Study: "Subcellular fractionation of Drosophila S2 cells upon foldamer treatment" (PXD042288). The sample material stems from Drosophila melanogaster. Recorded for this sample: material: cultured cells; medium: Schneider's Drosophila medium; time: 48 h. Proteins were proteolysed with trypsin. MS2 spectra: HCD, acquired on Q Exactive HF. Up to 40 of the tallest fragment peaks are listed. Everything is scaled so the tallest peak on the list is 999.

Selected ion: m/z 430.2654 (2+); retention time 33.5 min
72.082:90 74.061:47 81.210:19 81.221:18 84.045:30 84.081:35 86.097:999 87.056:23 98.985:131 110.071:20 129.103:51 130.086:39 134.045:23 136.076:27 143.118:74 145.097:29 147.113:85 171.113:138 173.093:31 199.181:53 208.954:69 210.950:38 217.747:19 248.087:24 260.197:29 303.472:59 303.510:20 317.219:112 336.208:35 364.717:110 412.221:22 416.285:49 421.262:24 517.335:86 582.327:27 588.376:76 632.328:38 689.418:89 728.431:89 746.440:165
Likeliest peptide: LGTATVGLK
Posterior probability: 99%
Also possible: n/a
Modified residues: none; Molecular formula: C38H70N10O12; Monoisotopic mass: 858.5175 Da; Precursor mass error: -1.4 ppm; Share of listed intensity explained: 80%; Cleavages seen: 8 of 8; Protein: Proteasome subunit alpha type-1 (Prosalpha6, P12881); Taxon: Drosophila melanogaster
Fragment annotation: immonium V at 72.082, immonium T at 74.061, immonium K-NH3 at 84.081, immonium L/I at 86.097, y1-H2O at 129.103, y1-NH3 at 130.086, a2 at 143.118, internal TA-CO at 145.097, y1 at 147.113, b2 at 171.113, internal TA at 173.093, y2 at 260.197, y3 at 317.219, y7-H2O++ at 336.208, y8-H2O++ at 364.717, y4 at 416.285, prec-H2O++ at 421.262, y5 at 517.335, b7-H2O at 582.327, y6 at 588.376, y7 at 689.418, y8-H2O at 728.431, y8 at 746.440